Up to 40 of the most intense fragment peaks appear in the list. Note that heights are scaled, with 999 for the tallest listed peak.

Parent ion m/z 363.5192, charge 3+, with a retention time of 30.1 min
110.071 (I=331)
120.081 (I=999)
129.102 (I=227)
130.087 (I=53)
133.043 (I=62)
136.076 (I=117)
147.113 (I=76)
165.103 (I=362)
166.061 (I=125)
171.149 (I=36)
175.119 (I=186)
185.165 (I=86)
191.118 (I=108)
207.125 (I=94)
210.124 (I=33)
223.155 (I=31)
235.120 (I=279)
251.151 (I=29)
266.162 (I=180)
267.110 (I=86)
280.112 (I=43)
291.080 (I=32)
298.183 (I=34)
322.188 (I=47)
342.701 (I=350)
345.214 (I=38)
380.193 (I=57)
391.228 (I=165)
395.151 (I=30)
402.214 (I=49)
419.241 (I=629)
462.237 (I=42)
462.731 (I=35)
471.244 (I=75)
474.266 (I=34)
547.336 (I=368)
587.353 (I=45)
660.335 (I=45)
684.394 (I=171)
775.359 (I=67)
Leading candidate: FC(+57.02)PHKPFR, probability 99%
Mods: carbamidomethylation on C2
Formula: C51H73N15O10S
Matched intensity: 70%
Order taken from the database: none
Annotated peaks:
immonium F 120.081
y3 419.241
y4 547.336
y5(2+) 342.701
immonium H 110.071
internal PH 235.120
y1 175.119
internal HK 266.162
y5 684.394
y6(2+) 391.228
internal PH-CO 207.125
y7(2+) 471.244
immonium C(cam) 133.043
y3-NH3 402.214
y2 322.188
a2 280.112
y7-NH3(2+) 462.731
y3(2+) 210.124
internal C(+57.02)PH 395.151

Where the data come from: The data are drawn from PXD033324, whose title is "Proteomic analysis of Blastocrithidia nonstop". The sample: organism: Blastocrithidia nonstop; strain: p57; material: cells; extract: tryptic peptides (FASP). Protease for the digest: trypsin. Fragmentation was carried out by HCD, with LTQ Orbitrap Elite as the instrument.